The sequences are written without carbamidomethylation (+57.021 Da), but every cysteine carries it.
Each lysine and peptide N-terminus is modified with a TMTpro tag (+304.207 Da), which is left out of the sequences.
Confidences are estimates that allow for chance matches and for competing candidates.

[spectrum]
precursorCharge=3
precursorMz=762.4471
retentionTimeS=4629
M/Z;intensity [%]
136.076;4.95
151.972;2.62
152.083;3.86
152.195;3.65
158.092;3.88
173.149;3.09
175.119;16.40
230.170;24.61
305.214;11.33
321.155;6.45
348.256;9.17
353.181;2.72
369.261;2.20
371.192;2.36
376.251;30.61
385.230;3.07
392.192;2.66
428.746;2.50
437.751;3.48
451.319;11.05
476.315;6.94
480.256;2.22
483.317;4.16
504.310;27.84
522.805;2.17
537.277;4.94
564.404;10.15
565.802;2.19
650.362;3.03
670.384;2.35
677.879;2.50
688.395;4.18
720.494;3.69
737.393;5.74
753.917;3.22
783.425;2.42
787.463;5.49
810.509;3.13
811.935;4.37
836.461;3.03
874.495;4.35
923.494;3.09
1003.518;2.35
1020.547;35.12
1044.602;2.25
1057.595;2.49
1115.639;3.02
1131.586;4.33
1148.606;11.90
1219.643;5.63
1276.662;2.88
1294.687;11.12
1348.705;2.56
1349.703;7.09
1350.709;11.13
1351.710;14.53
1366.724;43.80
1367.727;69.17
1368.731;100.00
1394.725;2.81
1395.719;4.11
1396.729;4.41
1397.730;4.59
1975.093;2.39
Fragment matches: y1 451.319, y2 564.404, y4 720.494, b1++ 369.261, b3++ 483.317, b8++ 783.425, b9++ 811.935, whole tag 305.214
Assignment: KIDENENNGVLK - fairly confident
Modifications: only the fixed ones; Chemical formula: C81[13C]21H172N20[15N]6O31; Monoisotopic mass: 2284.3208 Da; Share of listed intensity explained: 8%; Protein match: DDB1- and CUL4-associated factor 8 (DCAF8, Q5TAQ9); Residues: 363-374; Taxon: Homo sapiens
Probably co-isolated: AQPSVSLGAAYR [z=2] - y1 175.119, y4 480.256, b2 504.310, y5 537.277, y6 650.362, b4 688.395, y7 737.393, b5 787.463, y8 836.461, b6 874.495, y9 923.494, y10 1020.547, b8 1044.602, b9 1115.639, y11 1148.606

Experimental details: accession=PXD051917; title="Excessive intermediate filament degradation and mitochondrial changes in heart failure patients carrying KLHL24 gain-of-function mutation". Material from Homo sapiens was analysed. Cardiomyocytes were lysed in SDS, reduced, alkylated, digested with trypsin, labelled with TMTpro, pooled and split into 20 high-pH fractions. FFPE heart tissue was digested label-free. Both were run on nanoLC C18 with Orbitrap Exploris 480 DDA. Protease used: trypsin. Instrument: Orbitrap Exploris 480 (fragmentation by HCD).